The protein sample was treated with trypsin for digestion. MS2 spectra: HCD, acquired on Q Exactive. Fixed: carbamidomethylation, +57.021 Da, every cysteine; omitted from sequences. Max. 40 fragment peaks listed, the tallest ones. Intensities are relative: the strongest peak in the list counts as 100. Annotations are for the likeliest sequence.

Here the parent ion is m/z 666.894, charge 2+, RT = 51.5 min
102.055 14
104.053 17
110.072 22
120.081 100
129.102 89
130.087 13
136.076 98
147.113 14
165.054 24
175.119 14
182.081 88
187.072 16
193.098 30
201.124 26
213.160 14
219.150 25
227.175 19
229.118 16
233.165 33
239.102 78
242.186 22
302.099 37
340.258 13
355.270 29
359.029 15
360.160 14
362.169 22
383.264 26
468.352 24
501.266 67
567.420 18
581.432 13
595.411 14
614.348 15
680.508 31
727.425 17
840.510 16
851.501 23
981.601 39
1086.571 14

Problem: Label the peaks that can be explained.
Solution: 182.08 = y1; 239.10 = y2; 242.19 = b2; 355.27 = b3; 468.35 = b4; 581.43 = b5; 680.51 = b6; 981.60 = b9; 302.10 = int(GED); 340.26 = int(IIL); 383.26 = int(ILVG); 102.06 = imm(E); 136.08 = imm(Y)

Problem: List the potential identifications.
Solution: IKIILVGEDLGY [0.99]

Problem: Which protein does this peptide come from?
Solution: LUD domain-containing protein (ANACAC_01361, B0MCR9, Anaerostipes caccae), residues 200 to 211.

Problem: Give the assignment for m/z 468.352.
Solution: The peak at m/z 468.352 belongs to b4, i.e. the first 4 residues (IKII), charge 1+.

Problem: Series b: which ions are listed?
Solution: b2, b3, b4, b5, b6 and b9.